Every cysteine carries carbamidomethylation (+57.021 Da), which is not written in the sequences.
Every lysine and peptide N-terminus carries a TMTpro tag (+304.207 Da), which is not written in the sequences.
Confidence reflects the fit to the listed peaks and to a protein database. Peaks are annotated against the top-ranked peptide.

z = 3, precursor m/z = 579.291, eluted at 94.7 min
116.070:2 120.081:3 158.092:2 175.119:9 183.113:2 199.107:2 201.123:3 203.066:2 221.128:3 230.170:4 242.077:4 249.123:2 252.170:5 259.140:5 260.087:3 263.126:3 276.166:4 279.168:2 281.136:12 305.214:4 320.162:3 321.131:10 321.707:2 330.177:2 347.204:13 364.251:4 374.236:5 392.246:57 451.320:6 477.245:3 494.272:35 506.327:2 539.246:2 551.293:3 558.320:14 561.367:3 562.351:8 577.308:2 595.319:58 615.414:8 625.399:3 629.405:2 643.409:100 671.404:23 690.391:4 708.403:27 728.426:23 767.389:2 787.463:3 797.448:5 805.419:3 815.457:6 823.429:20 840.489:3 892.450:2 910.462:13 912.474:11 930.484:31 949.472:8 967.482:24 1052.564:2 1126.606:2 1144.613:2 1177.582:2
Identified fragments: 175.119 y1 +R | 276.166 y2 +T | 347.204 y3 +A | 494.272 y4 +F | 595.319 y5 +T | 708.403 y6 +L | 823.429 y7 +D | 910.462 y8 +S | 967.482 y9 +G | 392.246 b1 +S | 158.092 y1-17 | 259.140 y2-17 | 330.177 y3-17 | 477.245 y4-17 | 577.308 y5-18 | 690.391 y6-18 | 805.419 y7-18 | 892.450 y8-18 | 949.472 y9-18 | 558.320 b3-98 | 671.404 b4-98 | 728.426 b5-98 | 815.457 b6-98 | 930.484 b7-98 | 1144.613 b9-98 | 364.251 a1 | 203.066 internal-SD | 221.128 internal-TF-28 | 242.077 internal-GSD-18 | 249.123 internal-TF | 260.087 internal-GSD | 320.162 internal-TFA | 120.081 imm. F | 305.214 tag ion
Leading candidate: SPS(ph)LGSDLTFATR
P(correct): 0.95
Competing matches: -
Mods: phosphorylation on S3; Chemical formula: C66[13C]7H120N17[15N]2O27P; Bonds covered: 10 of 12; Source protein: Beta-2-syntrophin (Sntb2, Q61235); Location: 373-385; Taxon: Mus musculus; Observed mass: 1734.851 Da; Residues whose order the peaks leave open: P2-L4

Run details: Sample species: Mus musculus. Protein digestion was performed with trypsin. Mass spectrometer: Orbitrap Fusion Lumos.